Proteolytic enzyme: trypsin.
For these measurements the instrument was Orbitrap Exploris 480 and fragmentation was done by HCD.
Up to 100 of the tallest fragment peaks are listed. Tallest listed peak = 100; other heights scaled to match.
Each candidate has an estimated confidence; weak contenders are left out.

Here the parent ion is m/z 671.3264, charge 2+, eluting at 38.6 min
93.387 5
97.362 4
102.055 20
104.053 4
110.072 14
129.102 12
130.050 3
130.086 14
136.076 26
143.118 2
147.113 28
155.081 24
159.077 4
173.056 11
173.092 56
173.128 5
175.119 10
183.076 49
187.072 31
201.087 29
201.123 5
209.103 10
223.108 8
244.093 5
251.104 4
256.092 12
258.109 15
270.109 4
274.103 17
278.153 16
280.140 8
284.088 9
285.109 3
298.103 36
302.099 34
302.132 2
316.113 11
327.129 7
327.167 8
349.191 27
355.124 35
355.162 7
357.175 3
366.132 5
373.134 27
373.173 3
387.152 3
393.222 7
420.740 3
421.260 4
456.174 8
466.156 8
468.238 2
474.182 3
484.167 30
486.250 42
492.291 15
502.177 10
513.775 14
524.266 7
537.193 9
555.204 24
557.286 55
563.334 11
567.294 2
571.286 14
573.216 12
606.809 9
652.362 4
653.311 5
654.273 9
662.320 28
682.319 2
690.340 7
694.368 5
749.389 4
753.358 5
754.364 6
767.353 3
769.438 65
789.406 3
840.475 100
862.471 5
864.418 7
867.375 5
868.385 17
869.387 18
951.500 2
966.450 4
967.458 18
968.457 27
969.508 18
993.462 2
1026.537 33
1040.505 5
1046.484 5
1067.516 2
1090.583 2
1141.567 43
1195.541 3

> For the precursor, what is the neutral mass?
1340.638 Da, from (m/z − 1.00728) × 2.

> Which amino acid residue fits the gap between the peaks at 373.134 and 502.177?
The interval measures 129.043 and matches glutamate (E), residue mass 129.043.

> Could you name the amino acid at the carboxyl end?
Residue: lysine (K).

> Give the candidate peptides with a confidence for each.
EADGEAVLAHAMK
Certainty: high

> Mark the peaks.
147.113 is y1; 278.153 is y2; 349.191 is y3; 486.250 is y4; 557.286 is y5; 769.438 is y7; 840.475 is y8; 420.740 is y8++; 1026.537 is y10; 513.775 is y10++; 1141.567 is y11; 571.286 is y11++; 606.809 is y12++; 201.087 is b2; 316.113 is b3; 373.134 is b4; 502.177 is b5; 573.216 is b6; 993.462 is b10; 1195.541 is b12; 129.102 is y1-H2O; 130.086 is y1-NH3; 468.238 is y4-H2O; 951.500 is y9-H2O; 183.076 is b2-H2O; 298.103 is b3-H2O; 355.124 is b4-H2O; 484.167 is b5-H2O; 555.204 is b6-H2O; 654.273 is b7-H2O; 767.353 is b8-H2O; 1046.484 is b11-H2O; 102.055 is a1; 173.092 is a2; 474.182 is a5; 662.320 is p-H2O++; 159.077 is AD-CO internal; 173.056 is DG internal; 187.072 is AD internal; 209.103 is AH internal; 244.093 is ADG internal; 258.109 is GEA internal; 280.140 is AHA internal; 284.088 is DGE-H2O internal; 302.099 is DGE internal; 357.175 is GEAV internal; 393.222 is LAHA internal; 104.053 is imm(M); 110.072 is imm(H)